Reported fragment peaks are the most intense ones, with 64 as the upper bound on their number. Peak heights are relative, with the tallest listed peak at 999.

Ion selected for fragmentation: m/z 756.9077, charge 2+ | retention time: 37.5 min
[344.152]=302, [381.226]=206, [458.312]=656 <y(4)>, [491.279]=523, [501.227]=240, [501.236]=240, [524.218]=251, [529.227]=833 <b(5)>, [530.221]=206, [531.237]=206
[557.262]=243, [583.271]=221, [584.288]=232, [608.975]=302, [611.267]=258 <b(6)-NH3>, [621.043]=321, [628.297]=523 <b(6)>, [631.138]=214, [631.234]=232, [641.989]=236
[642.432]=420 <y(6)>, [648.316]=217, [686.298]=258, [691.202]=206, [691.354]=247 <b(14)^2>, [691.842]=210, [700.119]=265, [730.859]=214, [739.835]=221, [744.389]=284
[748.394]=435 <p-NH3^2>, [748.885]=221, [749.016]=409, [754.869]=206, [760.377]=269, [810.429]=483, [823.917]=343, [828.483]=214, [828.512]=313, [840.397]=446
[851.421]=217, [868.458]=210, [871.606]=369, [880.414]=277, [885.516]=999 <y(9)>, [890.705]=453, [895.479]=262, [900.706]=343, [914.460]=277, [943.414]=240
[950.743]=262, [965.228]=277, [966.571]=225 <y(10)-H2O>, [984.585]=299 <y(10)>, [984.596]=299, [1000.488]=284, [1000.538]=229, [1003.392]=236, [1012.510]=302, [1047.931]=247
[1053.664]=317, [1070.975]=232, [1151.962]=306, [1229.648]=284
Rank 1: VNADEVGGEALGRLL (prob. 0.90)
Explained intensity: 25% | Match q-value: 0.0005 | Protein match: Beta-globin (Hbb-bs, A8DUK4) | Location: 19-33 | Organism: Mus musculus | Order taken from the database: V1-E5, G7-E9, A10-L11, G12-L14

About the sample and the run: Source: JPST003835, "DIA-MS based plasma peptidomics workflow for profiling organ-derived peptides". Source organism: Mus musculus. Sample conditions: material: plasma; extract: endogenous peptide extract. There was no protease digestion in this experiment. MS instrument: timsTOF HT.